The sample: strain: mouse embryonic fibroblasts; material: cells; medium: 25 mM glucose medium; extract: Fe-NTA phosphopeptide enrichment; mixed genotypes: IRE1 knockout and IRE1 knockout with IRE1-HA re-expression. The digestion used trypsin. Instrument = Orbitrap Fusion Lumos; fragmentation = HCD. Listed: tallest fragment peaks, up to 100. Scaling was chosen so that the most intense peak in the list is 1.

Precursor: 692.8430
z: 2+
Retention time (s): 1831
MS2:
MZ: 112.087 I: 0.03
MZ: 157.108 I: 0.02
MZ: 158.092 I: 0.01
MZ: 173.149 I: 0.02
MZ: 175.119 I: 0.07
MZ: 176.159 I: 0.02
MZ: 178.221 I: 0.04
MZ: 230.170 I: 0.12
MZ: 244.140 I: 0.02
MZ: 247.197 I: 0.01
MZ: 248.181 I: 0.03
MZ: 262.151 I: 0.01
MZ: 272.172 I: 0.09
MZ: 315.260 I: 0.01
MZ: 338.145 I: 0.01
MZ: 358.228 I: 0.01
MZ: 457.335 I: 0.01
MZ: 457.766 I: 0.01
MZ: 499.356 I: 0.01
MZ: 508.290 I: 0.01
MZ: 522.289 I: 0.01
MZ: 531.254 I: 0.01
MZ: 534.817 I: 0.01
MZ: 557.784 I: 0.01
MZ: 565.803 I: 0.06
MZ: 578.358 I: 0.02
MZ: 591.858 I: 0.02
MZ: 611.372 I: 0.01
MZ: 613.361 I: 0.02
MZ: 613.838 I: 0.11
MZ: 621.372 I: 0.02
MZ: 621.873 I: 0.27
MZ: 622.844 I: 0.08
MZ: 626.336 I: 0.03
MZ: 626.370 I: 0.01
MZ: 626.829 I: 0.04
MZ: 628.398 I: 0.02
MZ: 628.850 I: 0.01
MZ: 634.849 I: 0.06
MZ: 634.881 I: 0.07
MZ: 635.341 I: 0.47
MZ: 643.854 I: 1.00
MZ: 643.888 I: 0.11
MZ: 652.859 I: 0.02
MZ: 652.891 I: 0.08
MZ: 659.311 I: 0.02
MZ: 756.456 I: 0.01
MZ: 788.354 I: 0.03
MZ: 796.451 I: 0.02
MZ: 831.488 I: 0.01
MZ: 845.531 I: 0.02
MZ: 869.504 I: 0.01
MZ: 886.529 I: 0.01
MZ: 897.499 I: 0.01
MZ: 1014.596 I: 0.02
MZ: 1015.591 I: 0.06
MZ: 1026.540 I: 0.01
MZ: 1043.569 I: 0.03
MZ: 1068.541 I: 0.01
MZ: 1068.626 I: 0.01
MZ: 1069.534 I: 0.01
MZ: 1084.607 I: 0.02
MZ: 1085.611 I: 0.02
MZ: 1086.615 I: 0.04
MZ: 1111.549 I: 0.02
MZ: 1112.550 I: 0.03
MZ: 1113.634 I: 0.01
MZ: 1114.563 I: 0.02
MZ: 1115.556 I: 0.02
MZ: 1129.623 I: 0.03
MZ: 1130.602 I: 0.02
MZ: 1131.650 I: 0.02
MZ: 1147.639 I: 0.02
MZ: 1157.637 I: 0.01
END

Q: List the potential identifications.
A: [TMT6plex]-LREQGTES[Phospho]R [high, 99%]

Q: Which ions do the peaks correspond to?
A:
mz,ion
112.09,immonium R-NH3
157.11,y1-H2O
158.09,y1-NH3
175.12,y1
230.17,cleaved tag
244.14,y2-H3PO4
315.26,a1
457.77,b6^2
499.36,b2
522.29,b7^2
531.25,y5-H3PO4
611.37,b3-NH3
628.40,b3
643.85,precursor-H3PO4^2
659.31,y6-H3PO4
756.46,b4
788.35,y7-H3PO4
796.45,b5-NH3
897.50,b6-NH3
1026.54,b7-NH3
1043.57,b7

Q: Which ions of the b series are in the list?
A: b2, b3, b4, b6 and b7.

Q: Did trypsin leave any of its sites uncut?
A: 1 (after R2).

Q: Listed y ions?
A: y1.

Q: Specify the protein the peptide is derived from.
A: Lamina-associated polypeptide 2, isoforms alpha/zeta (Tmpo, Q61033), residues 148 to 156.